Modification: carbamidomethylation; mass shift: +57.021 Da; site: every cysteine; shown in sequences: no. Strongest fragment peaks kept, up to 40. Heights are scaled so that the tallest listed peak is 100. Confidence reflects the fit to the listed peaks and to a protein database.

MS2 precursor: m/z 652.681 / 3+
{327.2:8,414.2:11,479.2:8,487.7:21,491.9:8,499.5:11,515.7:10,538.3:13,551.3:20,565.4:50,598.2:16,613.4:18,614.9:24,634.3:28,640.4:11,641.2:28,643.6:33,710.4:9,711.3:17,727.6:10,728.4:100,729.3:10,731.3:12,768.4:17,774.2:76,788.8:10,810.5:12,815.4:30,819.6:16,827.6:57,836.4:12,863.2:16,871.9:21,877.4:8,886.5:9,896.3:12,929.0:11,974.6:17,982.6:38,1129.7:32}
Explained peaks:
499.5,y4+
613.4,y5+ +N
728.4,y6+ +D
827.6,y7+ +V
974.6,y8+ +F
815.4,y14++
929.0,y16++ +NI
327.2,b3+ +VNI
819.6,b8+
982.6,b9+ +Y
491.9,b9++
1129.7,b10+ +F
565.4,b10++
614.9,b11++ +V
886.5,b16++
710.4,y6-H2O+
810.5,y7-NH3+
863.2,y15-H2O++
729.3,y6+ isotope
Best hit: VNIVK[Label:13C(6)15N(2)]GEAYFVDNNSLR[Label:13C(6)15N(4)]
Chance of being right: 99%
Modifications: a heavy SILAC label on K5 and a heavy SILAC label on R17 | Backbone bonds with an ion: 9 of 16 | Precursor neutral mass: 1955.021 Da

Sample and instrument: The biological source of the sample is Staphylococcus aureus subsp. aureus str. Newman. Experimental condition: strain: Newman; material: cells; medium: chemically defined medium without methionine; treatment: methionine addition after methionine deprivation; dose: 10 mM methionine. Digest: trypsin. MS2 resolution: low (0.5 m/z tolerance).